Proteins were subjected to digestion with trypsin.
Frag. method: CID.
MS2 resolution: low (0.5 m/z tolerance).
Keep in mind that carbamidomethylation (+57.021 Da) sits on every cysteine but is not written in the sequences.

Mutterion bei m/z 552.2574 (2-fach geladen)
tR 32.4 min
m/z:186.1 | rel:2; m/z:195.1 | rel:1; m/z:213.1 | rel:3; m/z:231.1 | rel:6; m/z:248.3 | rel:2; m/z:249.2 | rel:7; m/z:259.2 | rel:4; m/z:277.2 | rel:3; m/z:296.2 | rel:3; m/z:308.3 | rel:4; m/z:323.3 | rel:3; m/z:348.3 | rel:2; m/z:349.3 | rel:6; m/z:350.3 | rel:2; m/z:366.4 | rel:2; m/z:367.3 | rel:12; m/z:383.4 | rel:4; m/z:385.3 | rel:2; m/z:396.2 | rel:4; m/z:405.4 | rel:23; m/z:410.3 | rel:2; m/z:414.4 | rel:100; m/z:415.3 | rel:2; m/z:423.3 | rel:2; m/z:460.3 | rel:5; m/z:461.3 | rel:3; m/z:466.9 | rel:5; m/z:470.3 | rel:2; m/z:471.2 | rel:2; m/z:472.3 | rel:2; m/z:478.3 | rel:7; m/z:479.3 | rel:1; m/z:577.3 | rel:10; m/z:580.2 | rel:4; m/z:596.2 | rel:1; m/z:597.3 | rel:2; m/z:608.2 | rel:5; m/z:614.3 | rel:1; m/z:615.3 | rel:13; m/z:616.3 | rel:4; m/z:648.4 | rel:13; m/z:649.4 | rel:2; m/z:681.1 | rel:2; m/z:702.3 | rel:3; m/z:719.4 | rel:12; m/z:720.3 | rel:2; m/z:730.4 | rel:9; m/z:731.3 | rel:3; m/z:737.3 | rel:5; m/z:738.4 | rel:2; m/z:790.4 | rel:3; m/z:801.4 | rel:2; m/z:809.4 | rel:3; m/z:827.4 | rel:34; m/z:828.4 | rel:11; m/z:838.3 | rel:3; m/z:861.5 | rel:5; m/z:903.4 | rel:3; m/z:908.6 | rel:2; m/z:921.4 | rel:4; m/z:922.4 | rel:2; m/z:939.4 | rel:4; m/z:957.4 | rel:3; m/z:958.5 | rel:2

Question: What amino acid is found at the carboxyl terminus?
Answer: Residue: lysine (K).

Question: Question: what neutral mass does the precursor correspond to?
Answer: With 1.00728 as the proton mass, (m/z − 1.00728) × 2 = 1102.500 Da.

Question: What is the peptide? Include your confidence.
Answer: EFPDHETTK (0.99)

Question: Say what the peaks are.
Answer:
349.3: y3
478.3: y4
615.3: y5
308.3: y5²⁺
730.4: y6
827.4: y7
414.4: y7²⁺
277.2: b2
460.3: y4-H2O
597.3: y5-H2O
809.4: y7-H2O
405.4: y7-H2O²⁺
259.2: b2-H2O
608.2: b5-H2O
737.3: b6-H2O
838.3: b7-H2O
939.4: b8-H2O
249.2: a2
350.3: y3 13C
479.3: y4 13C
616.3: y5 13C
731.3: y6 13C
738.4: b6-H2O 13C
828.4: y7 13C

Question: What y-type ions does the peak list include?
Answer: y3, y4, y5, y6 and y7.

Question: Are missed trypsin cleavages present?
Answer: There are none.

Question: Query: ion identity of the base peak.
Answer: At m/z 414.4 the ion is y7²⁺, which denotes the last 7 residues (PDHETTK), charge 2+.

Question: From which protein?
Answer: Peptidase (B9G79_12430, A0A1Z3NA32, Bdellovibrio bacteriovorus), residues 230 to 238.